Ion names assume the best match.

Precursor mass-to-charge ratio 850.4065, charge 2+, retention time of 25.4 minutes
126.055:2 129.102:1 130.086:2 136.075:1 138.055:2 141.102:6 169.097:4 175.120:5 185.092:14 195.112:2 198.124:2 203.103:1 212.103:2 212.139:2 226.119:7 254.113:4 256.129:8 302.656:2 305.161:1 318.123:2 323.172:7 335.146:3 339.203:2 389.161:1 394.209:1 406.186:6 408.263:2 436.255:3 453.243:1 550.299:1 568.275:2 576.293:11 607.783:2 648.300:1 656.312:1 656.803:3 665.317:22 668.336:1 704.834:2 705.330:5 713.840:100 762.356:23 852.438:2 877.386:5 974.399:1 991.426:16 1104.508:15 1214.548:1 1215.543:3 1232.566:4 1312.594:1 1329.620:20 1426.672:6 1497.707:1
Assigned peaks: 141.102 internal AP-CO; 169.097 internal AP; 175.120 y1; 185.092 b2-H2O; 195.112 internal PP; 198.124 internal PQ-CO; 203.103 b2; 226.119 internal PQ; 256.129 b3-H2O; 318.123 y2-NH3; 323.172 internal PPQ; 335.146 y2; 339.203 internal PQL; 389.161 y3-NH3; 394.209 internal APPQ; 406.186 y3; 436.255 internal PPQL; 453.243 internal PQLN; 550.299 internal PPQLN; 568.275 internal PQLND; 576.293 y5; 607.783 y11-H2O++; 656.312 y12-H2O++; 656.803 y12-NH3++; 665.317 y12++; 704.834 y13-H2O++; 705.330 y6; 713.840 y13++; 762.356 y7; 877.386 y8; 974.399 y9-NH3; 991.426 y9; 1104.508 y10; 1214.548 y11-H2O; 1215.543 y11-NH3; 1232.566 y11; 1312.594 y12-NH3; 1329.620 y12; 1426.672 y13; 1497.707 y14
Top hit: TTAPPQLNDGEGLAC(+57.02)R 0.99
Modifications: carbamidomethylation on C15 | Calculated mass: 1698.7995 Da | Precursor error: -0.6 ppm | Explained intensity: 93% | Bonds covered: 13 of 15 | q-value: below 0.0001 | Order taken from the database: G12-L13

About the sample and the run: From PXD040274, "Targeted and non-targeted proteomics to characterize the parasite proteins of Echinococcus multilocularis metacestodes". Species sampled: Echinococcus multilocularis. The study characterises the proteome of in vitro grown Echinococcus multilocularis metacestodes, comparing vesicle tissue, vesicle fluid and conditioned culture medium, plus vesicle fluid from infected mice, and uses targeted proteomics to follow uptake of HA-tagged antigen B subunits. Experimental condition: material: metacestode vesicle tissue; method: nanoLC C18, Q Exactive, data-dependent label-free. Enzyme: trypsin. Spectra were acquired by HCD fragmentation.